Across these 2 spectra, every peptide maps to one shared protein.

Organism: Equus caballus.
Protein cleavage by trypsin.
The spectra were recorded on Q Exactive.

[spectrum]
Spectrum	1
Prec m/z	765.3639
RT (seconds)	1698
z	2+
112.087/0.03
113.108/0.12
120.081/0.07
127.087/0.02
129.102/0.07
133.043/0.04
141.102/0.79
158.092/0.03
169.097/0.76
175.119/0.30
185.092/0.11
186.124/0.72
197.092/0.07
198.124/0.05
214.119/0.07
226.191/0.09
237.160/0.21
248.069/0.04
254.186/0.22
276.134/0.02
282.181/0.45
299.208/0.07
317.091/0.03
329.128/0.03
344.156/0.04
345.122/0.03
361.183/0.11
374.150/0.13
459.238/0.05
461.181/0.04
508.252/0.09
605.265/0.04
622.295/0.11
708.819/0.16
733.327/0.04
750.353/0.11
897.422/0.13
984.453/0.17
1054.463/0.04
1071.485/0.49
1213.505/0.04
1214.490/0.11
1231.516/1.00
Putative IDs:
#1 LK(+57.02)C(+57.02)SSFQNFGER [85%]
Identified fragments: y(1) (175.119), y(3) (361.183), y(4) (508.252), y(5) (622.295), y(6) (750.353), y(7) (897.422), y(8) (984.453), y(9) (1071.485), y(10) (1231.516), y(11)^2+ (708.819), b(2) (299.208), b(3) (459.238), y(1)-NH3 (158.092), y(3)-NH3 (344.156), y(5)-NH3 (605.265), y(6)-NH3 (733.327), y(9)-NH3 (1054.463), y(10)-H2O (1213.505), y(10)-NH3 (1214.490), b(2)-NH3 (282.181), int C(+57.02)S (248.069), int FQ (276.134), Imm-R-NH3 (112.087), Imm-F (120.081), Imm-C(cam) (133.043)

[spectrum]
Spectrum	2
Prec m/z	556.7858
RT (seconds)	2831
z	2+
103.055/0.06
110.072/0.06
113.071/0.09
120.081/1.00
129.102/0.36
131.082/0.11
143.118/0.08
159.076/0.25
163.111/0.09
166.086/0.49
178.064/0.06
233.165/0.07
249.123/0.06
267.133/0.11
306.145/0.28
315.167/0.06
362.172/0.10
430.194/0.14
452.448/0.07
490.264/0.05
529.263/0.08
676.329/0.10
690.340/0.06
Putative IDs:
#1 DAKDVFLGTF [99%]
Identified fragments: y(1) (166.086), y(2) (267.133), b(3) (315.167), b(4) (430.194), b(5) (529.263), b(6) (676.329), y(2)-H2O (249.123), y(3)-H2O (306.145), y(9)-H2O^2+ (490.264), a(2) (159.076), int DVF (362.172), Imm-F (120.081)

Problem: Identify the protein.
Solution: Albumin (ALB, P35747).

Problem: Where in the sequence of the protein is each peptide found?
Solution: LKCSSFQNFGER (221-232), DAKDVFLGTF (344-353).

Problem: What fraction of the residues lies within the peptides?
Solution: Sequence coverage is 4% (22 of 607 residues).